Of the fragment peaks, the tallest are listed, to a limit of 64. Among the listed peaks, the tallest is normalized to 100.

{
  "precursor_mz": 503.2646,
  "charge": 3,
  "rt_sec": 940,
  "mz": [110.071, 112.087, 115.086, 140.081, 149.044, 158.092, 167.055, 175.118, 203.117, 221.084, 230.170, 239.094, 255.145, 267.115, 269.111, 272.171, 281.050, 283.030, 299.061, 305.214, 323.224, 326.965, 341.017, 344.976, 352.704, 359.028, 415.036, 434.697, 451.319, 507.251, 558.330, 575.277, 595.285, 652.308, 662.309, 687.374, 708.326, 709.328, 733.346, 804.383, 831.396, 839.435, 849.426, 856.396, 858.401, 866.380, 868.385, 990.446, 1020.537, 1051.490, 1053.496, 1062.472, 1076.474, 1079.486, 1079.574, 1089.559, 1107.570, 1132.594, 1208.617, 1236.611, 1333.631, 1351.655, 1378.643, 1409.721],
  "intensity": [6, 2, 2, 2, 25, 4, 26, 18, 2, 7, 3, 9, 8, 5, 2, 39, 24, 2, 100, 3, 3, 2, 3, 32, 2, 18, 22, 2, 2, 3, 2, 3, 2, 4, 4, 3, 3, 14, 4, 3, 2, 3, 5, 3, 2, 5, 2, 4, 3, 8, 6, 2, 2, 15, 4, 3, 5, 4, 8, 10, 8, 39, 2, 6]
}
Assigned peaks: 175.12 y1 +R | 272.17 y2 +P | 575.28 y5 +SSE | 662.31 y6 +S | 733.35 y7 +A | 804.38 y8 +A | 990.45 y10 +GE | 352.70 b4 2+ | 1020.54 b8 | 1107.57 b9 +S | 1236.61 b10 +E | 158.09 y1-NH3 | 255.15 y2-NH3 | 558.33 b3-NH3 | 687.37 b4-NH3 | 1089.56 b9-H2O | 1079.57 a9 | 1208.62 a10 | 112.09 R-NH3 immonium | 305.21 intact tag
Likeliest peptide: [TMTpro]-GRGEAASSSEPR, probability 99%
Calculated mass: 1506.7711 Da; Error: +0.6 ppm; Share of listed intensity explained: 23%; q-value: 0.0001; Observed mass: 1506.772 Da; Order taken from the database: G1-R2, G3-E4

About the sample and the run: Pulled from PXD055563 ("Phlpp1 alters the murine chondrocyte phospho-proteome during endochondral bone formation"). Source species: Mus musculus. Experimental condition: material: chondrocytes; extract: total protein (unenriched); fraction: 11. Proteins were proteolysed with trypsin. Mass spectrometer used: Orbitrap Fusion Lumos.